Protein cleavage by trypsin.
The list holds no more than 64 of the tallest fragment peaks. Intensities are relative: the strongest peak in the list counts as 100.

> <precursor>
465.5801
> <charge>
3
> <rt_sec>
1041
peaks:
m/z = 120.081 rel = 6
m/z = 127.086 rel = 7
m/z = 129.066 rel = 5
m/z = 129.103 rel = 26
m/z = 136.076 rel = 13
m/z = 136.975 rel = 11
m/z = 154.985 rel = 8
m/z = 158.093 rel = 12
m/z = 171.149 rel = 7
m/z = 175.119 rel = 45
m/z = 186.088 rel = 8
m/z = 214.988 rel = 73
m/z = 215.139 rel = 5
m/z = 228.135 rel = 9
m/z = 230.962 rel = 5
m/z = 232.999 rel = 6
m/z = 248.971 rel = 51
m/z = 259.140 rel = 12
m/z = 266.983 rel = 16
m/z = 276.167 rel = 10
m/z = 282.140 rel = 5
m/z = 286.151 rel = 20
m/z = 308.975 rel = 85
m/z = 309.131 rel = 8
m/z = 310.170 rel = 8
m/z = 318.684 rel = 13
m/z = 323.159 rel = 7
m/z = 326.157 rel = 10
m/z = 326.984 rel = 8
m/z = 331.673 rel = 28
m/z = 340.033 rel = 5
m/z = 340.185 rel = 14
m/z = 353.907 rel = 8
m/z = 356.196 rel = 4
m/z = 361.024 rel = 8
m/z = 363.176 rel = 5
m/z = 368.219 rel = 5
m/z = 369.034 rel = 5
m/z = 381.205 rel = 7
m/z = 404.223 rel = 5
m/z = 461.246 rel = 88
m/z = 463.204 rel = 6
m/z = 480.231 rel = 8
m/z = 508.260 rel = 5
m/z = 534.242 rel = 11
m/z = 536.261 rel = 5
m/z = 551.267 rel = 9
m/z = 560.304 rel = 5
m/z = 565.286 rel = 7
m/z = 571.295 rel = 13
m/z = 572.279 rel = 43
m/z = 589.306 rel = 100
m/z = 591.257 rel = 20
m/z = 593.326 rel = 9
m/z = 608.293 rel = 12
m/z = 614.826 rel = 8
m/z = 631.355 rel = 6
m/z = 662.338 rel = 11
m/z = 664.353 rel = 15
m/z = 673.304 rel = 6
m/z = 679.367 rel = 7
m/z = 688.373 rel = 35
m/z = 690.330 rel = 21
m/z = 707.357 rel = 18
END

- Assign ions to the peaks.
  {"175.119": "y1", "276.167": "y2", "404.223": "y3", "461.246": "y4", "589.306": "y5", "688.373": "y6", "309.131": "b3", "480.231": "b4", "551.267": "b5", "608.293": "b6", "707.357": "b7", "158.093": "y1-NH3", "259.140": "y2-NH3", "571.295": "y5-H2O", "572.279": "y5-NH3", "286.151": "y5-H2O^2+", "463.204": "b4-NH3", "534.242": "b5-NH3", "690.330": "b7-NH3", "679.367": "a7", "129.066": "int(AG)", "186.088": "int(QG)", "228.135": "int(VQ)"}

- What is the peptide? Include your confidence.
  {"GNHK(+43.01)AGVVQGQTR": "90%"}

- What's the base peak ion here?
  m/z 589.306 = y5; the last 5 residues (QGQTR), charge 1+.

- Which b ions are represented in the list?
  b3, b4, b5, b6 and b7.

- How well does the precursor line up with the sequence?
  The calculated m/z is 465.5798, so the error is +0.7 ppm.